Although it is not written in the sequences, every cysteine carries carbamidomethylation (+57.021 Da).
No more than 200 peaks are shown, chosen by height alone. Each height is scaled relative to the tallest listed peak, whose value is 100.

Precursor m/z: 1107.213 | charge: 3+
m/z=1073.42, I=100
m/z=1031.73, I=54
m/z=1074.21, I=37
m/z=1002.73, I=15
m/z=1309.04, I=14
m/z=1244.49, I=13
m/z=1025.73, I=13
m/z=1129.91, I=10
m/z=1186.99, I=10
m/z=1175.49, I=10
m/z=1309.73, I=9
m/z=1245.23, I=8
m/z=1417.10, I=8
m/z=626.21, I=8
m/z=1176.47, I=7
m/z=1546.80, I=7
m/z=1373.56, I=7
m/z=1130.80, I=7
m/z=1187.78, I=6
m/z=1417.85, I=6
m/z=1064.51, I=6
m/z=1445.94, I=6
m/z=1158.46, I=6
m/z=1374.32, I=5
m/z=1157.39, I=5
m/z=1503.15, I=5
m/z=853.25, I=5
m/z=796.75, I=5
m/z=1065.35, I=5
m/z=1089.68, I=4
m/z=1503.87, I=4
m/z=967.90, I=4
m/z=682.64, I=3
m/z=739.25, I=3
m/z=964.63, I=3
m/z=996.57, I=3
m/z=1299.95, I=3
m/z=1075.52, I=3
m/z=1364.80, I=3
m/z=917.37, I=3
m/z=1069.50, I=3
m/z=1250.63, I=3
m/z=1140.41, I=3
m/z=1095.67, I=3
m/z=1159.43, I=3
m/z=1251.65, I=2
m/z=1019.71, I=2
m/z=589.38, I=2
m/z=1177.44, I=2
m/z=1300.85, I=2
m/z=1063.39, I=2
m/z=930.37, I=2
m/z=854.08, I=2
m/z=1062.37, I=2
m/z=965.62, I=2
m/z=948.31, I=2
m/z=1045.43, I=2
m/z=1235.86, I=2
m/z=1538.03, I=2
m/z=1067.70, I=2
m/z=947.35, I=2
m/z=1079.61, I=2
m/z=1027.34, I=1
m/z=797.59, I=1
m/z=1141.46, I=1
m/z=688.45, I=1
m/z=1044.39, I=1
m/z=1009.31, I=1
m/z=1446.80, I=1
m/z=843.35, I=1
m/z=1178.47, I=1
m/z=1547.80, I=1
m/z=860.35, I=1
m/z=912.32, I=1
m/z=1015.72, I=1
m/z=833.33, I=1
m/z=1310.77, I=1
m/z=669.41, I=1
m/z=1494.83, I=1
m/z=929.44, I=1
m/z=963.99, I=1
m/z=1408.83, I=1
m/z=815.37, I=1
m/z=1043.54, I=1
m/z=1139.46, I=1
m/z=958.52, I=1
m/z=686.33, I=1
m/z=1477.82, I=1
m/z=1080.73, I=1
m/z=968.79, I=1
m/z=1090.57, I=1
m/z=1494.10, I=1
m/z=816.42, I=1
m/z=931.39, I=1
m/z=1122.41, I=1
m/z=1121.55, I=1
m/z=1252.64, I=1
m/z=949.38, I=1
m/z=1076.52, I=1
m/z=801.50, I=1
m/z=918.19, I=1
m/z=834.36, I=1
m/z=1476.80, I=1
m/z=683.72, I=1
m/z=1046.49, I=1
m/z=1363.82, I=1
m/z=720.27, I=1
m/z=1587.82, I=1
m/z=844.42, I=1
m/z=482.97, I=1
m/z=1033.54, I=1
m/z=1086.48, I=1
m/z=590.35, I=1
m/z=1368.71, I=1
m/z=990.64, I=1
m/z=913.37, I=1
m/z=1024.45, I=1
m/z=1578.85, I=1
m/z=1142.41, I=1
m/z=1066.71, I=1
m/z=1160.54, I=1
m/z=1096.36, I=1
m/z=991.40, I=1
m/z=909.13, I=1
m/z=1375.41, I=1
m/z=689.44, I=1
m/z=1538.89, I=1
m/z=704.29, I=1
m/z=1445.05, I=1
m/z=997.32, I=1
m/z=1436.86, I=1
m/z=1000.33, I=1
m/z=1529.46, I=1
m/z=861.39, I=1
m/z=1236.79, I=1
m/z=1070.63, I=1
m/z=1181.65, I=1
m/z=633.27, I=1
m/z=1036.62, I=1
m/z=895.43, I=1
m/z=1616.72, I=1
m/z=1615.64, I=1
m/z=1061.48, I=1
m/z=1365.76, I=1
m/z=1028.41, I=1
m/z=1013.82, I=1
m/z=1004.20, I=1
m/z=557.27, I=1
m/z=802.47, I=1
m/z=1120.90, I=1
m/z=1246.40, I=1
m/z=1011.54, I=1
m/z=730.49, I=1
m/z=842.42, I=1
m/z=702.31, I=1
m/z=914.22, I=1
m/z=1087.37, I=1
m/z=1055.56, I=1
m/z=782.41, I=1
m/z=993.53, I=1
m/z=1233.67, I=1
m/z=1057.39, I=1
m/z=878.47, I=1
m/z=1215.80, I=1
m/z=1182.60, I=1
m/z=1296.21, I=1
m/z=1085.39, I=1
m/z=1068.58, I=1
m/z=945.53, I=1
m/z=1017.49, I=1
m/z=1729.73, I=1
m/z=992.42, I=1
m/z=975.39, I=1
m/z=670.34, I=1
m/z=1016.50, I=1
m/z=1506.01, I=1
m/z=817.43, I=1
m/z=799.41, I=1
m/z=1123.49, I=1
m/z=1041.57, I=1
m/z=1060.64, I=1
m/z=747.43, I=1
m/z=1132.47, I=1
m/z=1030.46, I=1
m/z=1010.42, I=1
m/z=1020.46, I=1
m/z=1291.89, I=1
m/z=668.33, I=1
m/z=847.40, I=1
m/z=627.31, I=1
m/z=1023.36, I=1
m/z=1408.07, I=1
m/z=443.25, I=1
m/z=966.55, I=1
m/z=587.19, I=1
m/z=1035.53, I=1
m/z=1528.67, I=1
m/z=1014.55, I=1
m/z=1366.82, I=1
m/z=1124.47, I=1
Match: DLSNGSEEDNLPNTQLDLLGN[+0.9840]DYLVSKQVK 55%; or DLSN[+0.9840]GSEEDNLPNTQLDLLGNDYLVSKQVK 10%; or DLSNGSEEDN[+0.9840]LPNTQLDLLGNDYLVSKQVK 10%
The fragments leave the site open.
Neutral mass: 3318.617 Da
Fragment matches, taking the likeliest candidate: {"589.38": "y5", "964.63": "y8", "917.37": "y16++", "967.90": "y17++", "1073.42": "y19++", "1129.91": "y20++", "1186.99": "y21++", "1244.49": "y22++", "1309.04": "y23++", "1373.56": "y24++", "1417.10": "y25++", "1445.94": "y26++", "1157.39": "b11-NH3", "590.35": "y5 isotope", "965.62": "y8 isotope"}

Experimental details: Measured on Orbitrap Fusion ETD (CID). Low-resolution MS/MS; allow 0.5 m/z on fragment masses. No biological sample was used; the peptides were synthesised.